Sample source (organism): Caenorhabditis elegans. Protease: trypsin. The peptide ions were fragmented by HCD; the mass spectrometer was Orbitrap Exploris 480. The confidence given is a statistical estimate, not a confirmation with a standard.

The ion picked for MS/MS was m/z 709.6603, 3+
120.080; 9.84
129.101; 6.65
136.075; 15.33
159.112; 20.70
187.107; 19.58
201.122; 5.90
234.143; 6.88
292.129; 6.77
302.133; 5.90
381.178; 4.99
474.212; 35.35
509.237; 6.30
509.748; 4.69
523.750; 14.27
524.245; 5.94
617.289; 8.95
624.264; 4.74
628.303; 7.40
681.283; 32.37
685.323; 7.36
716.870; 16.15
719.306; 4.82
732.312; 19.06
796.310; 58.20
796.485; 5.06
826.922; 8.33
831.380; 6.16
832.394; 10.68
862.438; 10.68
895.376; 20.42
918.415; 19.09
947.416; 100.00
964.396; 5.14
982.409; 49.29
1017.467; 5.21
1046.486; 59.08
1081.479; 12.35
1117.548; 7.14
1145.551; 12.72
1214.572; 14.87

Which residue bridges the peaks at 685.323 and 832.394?
Observed difference: 147.071. Matching residue: phenylalanine (F). Residue mass: 147.068.

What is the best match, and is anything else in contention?
- DLRNEGFDVVSVDGDQM[Oxidation]SK | secure, 99%

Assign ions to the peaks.
120.080 -> imm F, 129.101 -> y1-H2O, 159.112 -> internal VS-CO, 187.107 -> internal VS, 201.122 -> a2, 234.143 -> y2, 302.133 -> internal SVD, 381.178 -> y3, 474.212 -> b8++, 509.237 -> y4, 523.750 -> b9++, 617.289 -> y6-CH4SO, 624.264 -> y5, 628.303 -> b5, 681.283 -> y6, 685.323 -> b6, 732.312 -> y7-CH4SO, 796.310 -> y7, 831.380 -> y8-CH4SO, 832.394 -> b7, 895.376 -> y8, 918.415 -> y9-CH4SO, 947.416 -> b8, 964.396 -> y9-H2O, 982.409 -> y9, 1046.486 -> b9, 1081.479 -> y10, 1145.551 -> b10, 1214.572 -> b11-H2O

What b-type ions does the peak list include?
b5, b6, b7, b8, b9 and b10.

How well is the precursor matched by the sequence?
The deviation from the calculated m/z of 709.6601 is +0.2 ppm.

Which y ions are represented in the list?
y2, y3, y4, y5, y6, y7, y8, y9 and y10.

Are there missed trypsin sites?
Yes, 1; the enzyme did not cut after R3.